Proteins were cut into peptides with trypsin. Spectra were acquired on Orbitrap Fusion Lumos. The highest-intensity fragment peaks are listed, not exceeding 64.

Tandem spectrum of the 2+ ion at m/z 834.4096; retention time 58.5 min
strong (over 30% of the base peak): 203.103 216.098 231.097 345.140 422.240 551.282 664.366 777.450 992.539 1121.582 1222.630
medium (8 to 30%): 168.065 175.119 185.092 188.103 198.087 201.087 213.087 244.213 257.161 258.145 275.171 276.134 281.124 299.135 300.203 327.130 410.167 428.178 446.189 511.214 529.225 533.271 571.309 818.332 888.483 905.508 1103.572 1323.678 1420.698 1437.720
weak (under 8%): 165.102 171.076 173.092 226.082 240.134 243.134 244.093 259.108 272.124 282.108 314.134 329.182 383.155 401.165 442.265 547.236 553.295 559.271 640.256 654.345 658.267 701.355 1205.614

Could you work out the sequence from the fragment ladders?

The precursor has m/z 834.4096 and charge 2+, which gives a neutral mass of 1666.805 Da.

Here is the y series, read from the C-terminus and starting from water plus a proton (19.018):
y2 275.171: +256.153 = possibly K + Q
y3 422.240: +147.069 = F
y4 551.282: +129.042 = E
y5 664.366: +113.084 = L/I
y6 777.450: +113.084 = L/I
y7 905.508: +128.058 = Q
y8 992.539: +87.031 = S
y9 1121.582: +129.043 = E
y10 1222.630: +101.048 = T
y11 1323.678: +101.048 = T
y12 1437.720: +114.042 = N
From: last y ion; to: whole peptide (MH+); difference: 230.09 = possibly E + T, or M + V

We read the b series from the N-terminus, starting from a proton (1.007):
b2 231.097: +230.090 = possibly E + T, or M + V
b3 345.140: +114.043 = N
b4 446.189: +101.049 = T
b5 547.236: +101.047 = T

Together the steps give (230.090 Da)NTTESQLLEF(256.153 Da), with each open stretch written as its mass. Leu and Ile weigh the same, so both are written L.

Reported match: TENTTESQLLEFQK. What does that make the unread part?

Gap 230.090 -> TE (230.090)
Gap 256.153 -> QK (256.154)
Its calculated mass is 1666.805 Da, and the precursor gives 1666.805.

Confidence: very high
Identified fragments:
y(2)	275.171
y(3)	422.240
y(4)	551.282
y(5)	664.366
y(6)	777.450
y(7)	905.508
y(8)	992.539
y(9)	1121.582
y(10)	1222.630
y(11)	1323.678
y(12)	1437.720
b(2)	231.097
b(3)	345.140
b(4)	446.189
b(5)	547.236
y(2)-H2O	257.161
y(2)-NH3	258.145
y(4)-H2O	533.271
y(7)-NH3	888.483
y(9)-H2O	1103.572
y(10)-NH3	1205.614
y(12)-NH3	1420.698
b(2)-H2O	213.087
b(3)-H2O	327.130
b(4)-H2O	428.178
b(5)-H2O	529.225
b(6)-H2O	658.267
a(2)	203.103
internal NT-CO	188.103
internal NT-H2O	198.087
internal NT	216.098
internal EN-H2O	226.082
internal LE	243.134
internal EN	244.093
internal FQ	276.134
internal SQL	329.182
internal SQLL	442.265